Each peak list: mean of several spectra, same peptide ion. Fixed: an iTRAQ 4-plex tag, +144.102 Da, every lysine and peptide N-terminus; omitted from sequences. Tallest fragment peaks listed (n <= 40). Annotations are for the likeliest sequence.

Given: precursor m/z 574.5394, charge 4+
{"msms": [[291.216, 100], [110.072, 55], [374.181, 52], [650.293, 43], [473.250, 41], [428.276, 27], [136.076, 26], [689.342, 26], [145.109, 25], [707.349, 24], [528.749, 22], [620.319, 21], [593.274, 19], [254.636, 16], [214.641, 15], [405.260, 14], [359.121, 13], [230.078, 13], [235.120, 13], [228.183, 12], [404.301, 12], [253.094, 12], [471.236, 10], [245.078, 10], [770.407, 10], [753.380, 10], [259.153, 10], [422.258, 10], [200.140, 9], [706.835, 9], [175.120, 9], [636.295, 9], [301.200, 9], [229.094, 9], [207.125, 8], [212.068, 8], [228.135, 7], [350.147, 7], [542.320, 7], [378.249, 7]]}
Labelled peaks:
291.216: y1 +K
428.276: y2 +H
214.641: y2++
542.320: y3 +N
770.407: y5 +NN
259.153: b1 +N
374.181: b2 +D
473.250: b3 +V
620.319: b4 +F
707.349: b5 +S
471.236: b7++ +PH
528.749: b8++ +D
593.274: b9++ +E
650.293: b10++ +N
706.835: b11++ +I
753.380: y5-NH3
689.342: b5-H2O
200.140: int(NI-CO)
207.125: int(PH-CO)
228.135: int(NI)
229.094: int(NN)
235.120: int(PH)
245.078: int(DE)
253.094: int(HD)
350.147: int(PHD)
359.121: int(DEN)
110.072: Imm-H
145.109: intact tag
Best match: NDVFSPHDENILNNNHK - 0.99
PTMs: only the fixed ones; Calculated mass: 2294.1283 Da; Backbone bonds with an ion: 14 of 16; Order not fixed by the main ion series: P6-H7

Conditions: Species: Plasmodium falciparum. Precursors were fragmented using HCD.